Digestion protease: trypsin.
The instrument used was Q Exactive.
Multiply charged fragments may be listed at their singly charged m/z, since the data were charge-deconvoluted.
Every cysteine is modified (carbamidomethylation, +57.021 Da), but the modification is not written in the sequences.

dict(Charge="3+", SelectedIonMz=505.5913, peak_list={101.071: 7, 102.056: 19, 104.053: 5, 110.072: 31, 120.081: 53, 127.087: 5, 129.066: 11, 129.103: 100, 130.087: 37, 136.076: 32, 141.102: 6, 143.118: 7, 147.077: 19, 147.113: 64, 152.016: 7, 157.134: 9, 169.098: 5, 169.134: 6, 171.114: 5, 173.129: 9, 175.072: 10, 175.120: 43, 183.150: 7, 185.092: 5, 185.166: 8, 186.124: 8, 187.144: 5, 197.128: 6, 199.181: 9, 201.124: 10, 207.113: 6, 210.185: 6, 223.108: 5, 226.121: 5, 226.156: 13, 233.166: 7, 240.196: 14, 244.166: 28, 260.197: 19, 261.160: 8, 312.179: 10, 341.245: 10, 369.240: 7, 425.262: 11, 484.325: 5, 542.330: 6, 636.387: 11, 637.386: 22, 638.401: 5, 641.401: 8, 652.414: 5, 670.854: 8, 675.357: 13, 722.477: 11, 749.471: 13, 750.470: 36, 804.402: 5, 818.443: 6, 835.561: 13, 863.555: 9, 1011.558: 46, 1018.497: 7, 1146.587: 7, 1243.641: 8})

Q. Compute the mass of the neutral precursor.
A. That works out to 1513.752 Da: (m/z − 1.00728) × 3.

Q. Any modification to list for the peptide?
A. Modifications to report: none.

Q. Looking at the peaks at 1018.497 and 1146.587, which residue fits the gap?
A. Gap of 128.090 observed, consistent with residue mass 128.095 for lysine (K).

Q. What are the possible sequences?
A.
1. SSPPKDVESYIHR (almost certain)

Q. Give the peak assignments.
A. 102.056 is imm. E | 110.072 is imm. H | 136.076 is imm. Y | 147.077 is a2 | 175.072 is b2 | 175.120 is y1 | 312.179 is y2 | 425.262 is y3 | 670.854 is y11 2+ | 675.357 is y5 | 804.402 is y6 | 1018.497 is y8 | 1146.587 is y9 | 1243.641 is y10

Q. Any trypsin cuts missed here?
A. n = 1; after K5.

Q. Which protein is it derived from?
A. Nucleolar RNA helicase 2 (DDX21, Q9NR30), residues 512 to 524.